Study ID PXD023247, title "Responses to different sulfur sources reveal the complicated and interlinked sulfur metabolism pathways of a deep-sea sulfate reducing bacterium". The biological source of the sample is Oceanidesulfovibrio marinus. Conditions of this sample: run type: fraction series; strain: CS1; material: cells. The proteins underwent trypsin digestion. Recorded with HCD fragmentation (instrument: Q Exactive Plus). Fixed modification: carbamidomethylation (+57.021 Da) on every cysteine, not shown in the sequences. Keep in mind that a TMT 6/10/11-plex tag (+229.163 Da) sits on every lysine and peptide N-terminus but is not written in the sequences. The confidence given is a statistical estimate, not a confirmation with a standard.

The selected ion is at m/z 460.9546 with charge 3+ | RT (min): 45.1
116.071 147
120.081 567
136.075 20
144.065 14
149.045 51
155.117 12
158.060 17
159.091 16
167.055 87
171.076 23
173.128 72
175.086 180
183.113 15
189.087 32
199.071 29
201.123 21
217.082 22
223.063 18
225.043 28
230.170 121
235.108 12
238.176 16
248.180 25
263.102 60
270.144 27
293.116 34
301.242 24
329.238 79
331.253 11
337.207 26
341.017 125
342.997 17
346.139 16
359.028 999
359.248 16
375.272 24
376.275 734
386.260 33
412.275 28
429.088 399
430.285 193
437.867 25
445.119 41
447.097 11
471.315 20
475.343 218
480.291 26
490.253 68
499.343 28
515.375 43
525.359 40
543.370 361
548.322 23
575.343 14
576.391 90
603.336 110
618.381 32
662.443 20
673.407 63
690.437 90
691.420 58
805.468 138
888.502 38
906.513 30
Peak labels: 120.081: imm(F), 173.128: TV-CO internal, 183.113: TV-H2O internal, 189.087: DT-CO internal, 199.071: DT-H2O internal, 201.123: TV internal, 217.082: DT internal, 230.170: tag ion, 235.108: FD-CO internal, 238.176: y2 2+, 263.102: FD internal, 301.242: a1, 329.238: b1, 337.207: y4-H2O 2+, 359.248: y1-NH3, 376.275: y1, 412.275: b2-H2O, 430.285: b2, 475.343: y2, 515.375: a3, 525.359: b3-H2O, 543.370: b3, 576.391: y3, 662.443: a4, 673.407: y4-H2O, 690.437: b4, 691.420: y4, 805.468: b5, 888.502: b6-H2O, 906.513: b6
Putative IDs: {"VTLFDTVK": "firm"}
PTMs: only the fixed ones | Calculated mass: 1379.8430 Da | Intensity explained: 54% | Bonds covered: 7 of 7 | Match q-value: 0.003 | Source protein: FprA family A-type flavoprotein (DQK91_13865, A0A6P1ZEH7) | Location: 45-52 | Precursor neutral mass: 1379.842 Da